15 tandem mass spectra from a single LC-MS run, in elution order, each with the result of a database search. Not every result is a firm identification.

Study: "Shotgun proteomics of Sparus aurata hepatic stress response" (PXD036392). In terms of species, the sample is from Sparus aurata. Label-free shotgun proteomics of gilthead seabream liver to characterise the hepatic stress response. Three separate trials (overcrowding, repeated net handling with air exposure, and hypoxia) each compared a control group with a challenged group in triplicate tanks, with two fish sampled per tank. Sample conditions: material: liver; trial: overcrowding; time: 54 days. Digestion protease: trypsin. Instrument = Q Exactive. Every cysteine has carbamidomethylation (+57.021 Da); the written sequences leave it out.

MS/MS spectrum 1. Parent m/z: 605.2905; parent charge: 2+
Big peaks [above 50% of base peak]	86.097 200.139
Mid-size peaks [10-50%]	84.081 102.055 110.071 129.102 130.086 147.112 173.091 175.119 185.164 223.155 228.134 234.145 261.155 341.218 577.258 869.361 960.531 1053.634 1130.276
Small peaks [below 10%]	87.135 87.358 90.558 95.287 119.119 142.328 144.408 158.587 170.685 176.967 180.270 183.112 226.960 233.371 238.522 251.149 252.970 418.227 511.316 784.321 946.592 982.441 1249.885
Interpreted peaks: y1 +K 147.11 | y2 +N 261.16 | y5 +NSD 577.26 | y7 +YE 869.36 | y8 +I 982.44 | b2 +NL 228.13 | b3 +I 341.22 | y1-H2O 129.10 | y1-NH3 130.09 | a2 200.14 | imm(K-NH3) 84.08 | imm(L/I) 86.10 | imm(E) 102.06
Likeliest peptide: NLIYENSDNK (confident)
Order not shown by the fragments: N1-L2, Y4-E5, N6-D8

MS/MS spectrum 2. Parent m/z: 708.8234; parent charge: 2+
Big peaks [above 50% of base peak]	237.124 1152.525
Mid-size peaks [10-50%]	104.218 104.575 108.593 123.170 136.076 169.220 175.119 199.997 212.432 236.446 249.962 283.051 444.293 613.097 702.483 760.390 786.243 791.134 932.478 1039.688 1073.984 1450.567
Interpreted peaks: y1 +R 175.12 | y4 +VVA 444.29 | y7 +SND 760.39 | y11 1152.53 | a2 237.12 | imm(Y) 136.08
Likeliest peptide: TYGGDYSNDVVAR (probable)
Order not shown by the fragments: T1-Y2, G3-Y6, S7-D9, V10-A12

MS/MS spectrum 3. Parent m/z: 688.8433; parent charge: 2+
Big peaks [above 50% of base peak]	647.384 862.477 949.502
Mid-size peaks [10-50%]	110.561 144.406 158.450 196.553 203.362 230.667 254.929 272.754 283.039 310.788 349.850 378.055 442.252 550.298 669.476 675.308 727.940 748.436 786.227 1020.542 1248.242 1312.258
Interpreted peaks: y5 647.38 | y6 +T 748.44 | y7 +N 862.48 | y8 +S 949.50 | y9 +A 1020.54 | y10-H2O++ 550.30
Likeliest peptide: GDSPASNTPVYIR (probable)
Order not shown by the fragments: G1-P4, P9-R13

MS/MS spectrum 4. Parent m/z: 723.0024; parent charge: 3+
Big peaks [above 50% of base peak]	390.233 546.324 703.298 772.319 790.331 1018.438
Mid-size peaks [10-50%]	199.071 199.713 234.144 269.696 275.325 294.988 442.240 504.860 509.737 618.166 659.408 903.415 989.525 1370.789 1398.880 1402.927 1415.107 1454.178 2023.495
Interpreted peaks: y2 +SK 234.14 | y4 +GV 390.23 | y6 +GV 546.32 | y7 +I 659.41 | y10 +SNE 989.53 | b7 703.30 | b8 +S 790.33 | b9 +L 903.42 | b10 +D 1018.44 | b8-H2O 772.32
Likeliest peptide: SRGDASESLDCSNEIGVGVSK (probable)
Order not shown by the fragments: S1-E7, S12-E14, G16-V17, G18-V19, S20-K21

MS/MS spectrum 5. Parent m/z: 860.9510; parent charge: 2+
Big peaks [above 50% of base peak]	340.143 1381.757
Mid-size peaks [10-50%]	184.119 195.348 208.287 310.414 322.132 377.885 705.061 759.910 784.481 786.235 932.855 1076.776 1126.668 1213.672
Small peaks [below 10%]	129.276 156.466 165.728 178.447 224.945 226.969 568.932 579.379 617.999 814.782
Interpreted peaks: y6 784.48 | y10 1213.67 | y12 +PA 1381.76 | y13++ +H 759.91 | b3 +MAH 340.14 | b3-H2O 322.13
Likeliest peptide: MAHPATVNDWVRPVK (probable)
Order not shown by the fragments: M1-A2, P4-A5, T6-D9, W10-K15

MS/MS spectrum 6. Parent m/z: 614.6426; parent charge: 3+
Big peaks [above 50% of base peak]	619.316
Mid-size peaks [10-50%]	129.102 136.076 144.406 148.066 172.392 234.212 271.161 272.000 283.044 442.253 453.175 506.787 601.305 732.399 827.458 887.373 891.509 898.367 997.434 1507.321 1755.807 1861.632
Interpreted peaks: y6 619.32 | y7 +L 732.40 | b4 453.18 | b8 898.37 | b9 +V 997.43 | y6-H2O 601.31
Likeliest peptide: EHGEPNSFVILGTTANR (probable)
Order not shown by the fragments: E1-E4, P5-F8, G12-R17

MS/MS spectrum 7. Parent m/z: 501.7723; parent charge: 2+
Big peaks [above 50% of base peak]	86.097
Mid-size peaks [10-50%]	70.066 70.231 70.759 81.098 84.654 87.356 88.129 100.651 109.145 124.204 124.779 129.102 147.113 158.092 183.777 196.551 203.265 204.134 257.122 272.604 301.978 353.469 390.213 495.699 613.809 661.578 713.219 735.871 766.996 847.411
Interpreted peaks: y1 +K 147.11 | y2 +G 204.13 | y3 +W 390.21 | y1-H2O 129.10
Likeliest peptide: KADQVAWGK (probable)
Order not shown by the fragments: K1-A6

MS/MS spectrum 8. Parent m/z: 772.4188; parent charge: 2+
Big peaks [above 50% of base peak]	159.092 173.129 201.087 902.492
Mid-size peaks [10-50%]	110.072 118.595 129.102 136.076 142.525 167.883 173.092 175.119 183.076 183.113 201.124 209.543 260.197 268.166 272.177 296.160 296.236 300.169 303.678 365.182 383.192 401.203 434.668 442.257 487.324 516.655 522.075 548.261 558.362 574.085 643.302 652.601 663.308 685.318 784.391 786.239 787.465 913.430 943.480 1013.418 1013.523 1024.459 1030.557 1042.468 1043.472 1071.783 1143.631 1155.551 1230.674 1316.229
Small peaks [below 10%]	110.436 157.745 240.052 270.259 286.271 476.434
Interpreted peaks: y2 +LK 260.20 | y4 +NL 487.32 | y5 +A 558.36 | y7 +TQ 787.47 | y8 +D 902.49 | y9 +Q 1030.56 | y10 +L 1143.63 | y11 +S 1230.67 | b2 +EA 201.09 | b4 +IS 401.20 | y1-H2O 129.10 | y9-NH3 1013.52 | b2-H2O 183.08 | b3-H2O 296.16 | b4-H2O 383.19 | a2 173.09 | int(IS-CO) 173.13 | int(IS-H2O) 183.11 | int(IS) 201.12
Likeliest peptide: EAISLQDTQANLLK (confident)
Order not shown by the fragments: E1-A2, T8-Q9, N11-L12, L13-K14

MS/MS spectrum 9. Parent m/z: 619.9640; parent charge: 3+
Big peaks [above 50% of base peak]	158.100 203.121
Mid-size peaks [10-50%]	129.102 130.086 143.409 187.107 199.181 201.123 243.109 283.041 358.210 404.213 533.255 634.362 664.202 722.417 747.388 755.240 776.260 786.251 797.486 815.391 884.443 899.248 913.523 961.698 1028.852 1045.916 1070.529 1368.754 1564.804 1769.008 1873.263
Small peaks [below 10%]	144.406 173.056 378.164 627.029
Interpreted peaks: y4 404.21 | y5 +E 533.26 | y7 +TL 747.39 | y8 +H 884.44 | y9 +W 1070.53 | y1-H2O 129.10 | y1-NH3 130.09 | a2 203.12 | int(NGA) 243.11
Likeliest peptide: MVSDINGAWHTLEGAEK (probable)
Order not shown by the fragments: M1-A8, T11-L12, G14-K17

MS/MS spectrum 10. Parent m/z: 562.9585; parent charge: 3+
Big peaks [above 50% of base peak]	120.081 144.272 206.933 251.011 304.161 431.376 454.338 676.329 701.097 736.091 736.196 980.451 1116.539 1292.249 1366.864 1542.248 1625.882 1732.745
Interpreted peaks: y2 +ER 304.16 | y6 676.33 | y10 1116.54 | imm(F) 120.08
Likeliest peptide: NFPVIFHGVTGVDER (possible)

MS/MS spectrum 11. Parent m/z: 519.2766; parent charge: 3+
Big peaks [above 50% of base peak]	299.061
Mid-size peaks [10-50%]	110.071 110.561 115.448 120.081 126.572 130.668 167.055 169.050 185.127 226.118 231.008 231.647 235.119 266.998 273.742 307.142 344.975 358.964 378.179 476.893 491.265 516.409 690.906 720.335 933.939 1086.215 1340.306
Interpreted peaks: y2 +CK 307.14 | y3 +A 378.18 | y4 +L 491.27 | y6 +ND 720.34
Likeliest peptide: LEPQIALANDLACK (probable)
Order not shown by the fragments: L1-A8, N9-D10, C13-K14

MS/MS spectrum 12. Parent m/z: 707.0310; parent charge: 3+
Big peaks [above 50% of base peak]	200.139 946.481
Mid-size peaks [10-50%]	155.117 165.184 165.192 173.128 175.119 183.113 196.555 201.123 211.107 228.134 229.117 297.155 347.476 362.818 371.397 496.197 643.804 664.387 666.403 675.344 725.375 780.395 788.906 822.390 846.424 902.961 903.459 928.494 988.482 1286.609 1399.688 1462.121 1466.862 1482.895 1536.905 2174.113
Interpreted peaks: y1 +R 175.12 | y5 664.39 | y12++ 675.34 | y14++ +QV 788.91 | y15++ +D 846.42 | y16++ +L 902.96 | y17++ +S 946.48 | b2 +NI 228.13 | y8-NH3 988.48 | y14-NH3++ 780.40 | b2-NH3 211.11 | b3-H2O 297.16 | a2 200.14 | int(IS-CO) 173.13 | int(IS-H2O) 183.11 | int(IS) 201.12 | int(LD) 229.12 | y16++ iso1 903.46
Likeliest peptide: NISLDQVASSVPEDYIGRR (probable)
Order not shown by the fragments: N1-I2, Q6-V7, A8-D14, Y15-R18
Looks chimeric with: STNGDTFLGGEDFDQHLLR (3+), giving y5 666.40 | y7 928.49 | y11 1286.61 | y12 1399.69

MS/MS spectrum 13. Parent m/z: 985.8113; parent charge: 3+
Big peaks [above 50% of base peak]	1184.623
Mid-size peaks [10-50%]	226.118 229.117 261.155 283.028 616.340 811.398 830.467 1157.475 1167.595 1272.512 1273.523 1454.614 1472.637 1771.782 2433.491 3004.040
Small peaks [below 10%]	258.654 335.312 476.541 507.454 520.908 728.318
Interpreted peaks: y2 +NK 261.16 | y5 +NQI 616.34 | y7 +TL 830.47 | y10 +PQE 1184.62 | b2 +VE 229.12 | b11 1157.48 | b12 +D 1272.51 | b14 +LS 1472.64 | b16 +WI 1771.78 | y10-NH3 1167.60 | b14-H2O 1454.61 | int(PQ) 226.12 | b12 iso1 1273.52
Likeliest peptide: VEMGTSSHNDVDLSWIPQETLNQINK (probable)
Order not shown by the fragments: V1-E2, M3-V11, L13-S14, W15-I16, P17-E19, T20-L21, N22-I24, N25-K26

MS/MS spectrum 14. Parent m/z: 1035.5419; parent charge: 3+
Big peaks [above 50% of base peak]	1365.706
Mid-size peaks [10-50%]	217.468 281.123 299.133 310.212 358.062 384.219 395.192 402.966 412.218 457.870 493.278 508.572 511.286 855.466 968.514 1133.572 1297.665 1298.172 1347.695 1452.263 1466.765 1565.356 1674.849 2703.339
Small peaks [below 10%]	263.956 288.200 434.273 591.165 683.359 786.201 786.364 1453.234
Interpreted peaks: y7 855.47 | y13 1365.71 | y13++ 683.36 | y14 +T 1466.77 | y16 +AH 1674.85 | y21++ 1133.57 | y24++ +SQL 1297.67 | y27++ +PLV 1452.26 | y27+++ 968.51 | b3 +NSP 299.13 | b4 +L 412.22 | b5 +V 511.29 | y13-H2O 1347.70 | b3-H2O 281.12 | b4-NH3 395.19 | b5-H2O 493.28 | int(PLV) 310.21 | y24++ iso1 1298.17
Likeliest peptide: NSPLVSQLSLYDIAHTPGVAADLSHIETR (probable)
Order not shown by the fragments: N1-S2, S6-L8, S9-I13, A14-H15, P17-D22, L23-R29

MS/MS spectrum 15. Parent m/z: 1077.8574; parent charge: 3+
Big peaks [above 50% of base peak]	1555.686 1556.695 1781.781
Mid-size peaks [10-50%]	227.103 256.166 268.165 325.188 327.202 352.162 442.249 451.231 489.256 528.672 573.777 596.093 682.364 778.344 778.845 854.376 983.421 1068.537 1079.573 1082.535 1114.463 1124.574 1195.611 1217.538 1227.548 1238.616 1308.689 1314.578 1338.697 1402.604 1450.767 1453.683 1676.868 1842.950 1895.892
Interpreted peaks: y3 +QWR 489.26 | y6 +SYD 854.38 | y7 +E 983.42 | y8 +M 1114.46 | y9 +L 1227.55 | y10 +S 1314.58 | y13 +PGS 1555.69 | y13++ 778.34 | y15 +PE 1781.78 | b3 +AAL 256.17 | b4 +A 327.20 | b13 1238.62 | b15 +VI 1450.77 | b17 +PE 1676.87 | int(PE) 227.10 | int(VDH) 352.16 | int(VDHV) 451.23 | y13++ iso1 778.85 | y13 iso1 1556.70
Likeliest peptide: AALAGGTTMIVDHVIPEPGSSLMESYDQWR (probable)
Order not shown by the fragments: A1-L3, G5-H13, V14-I15, P16-E17, P18-S20, S25-D27, Q28-R30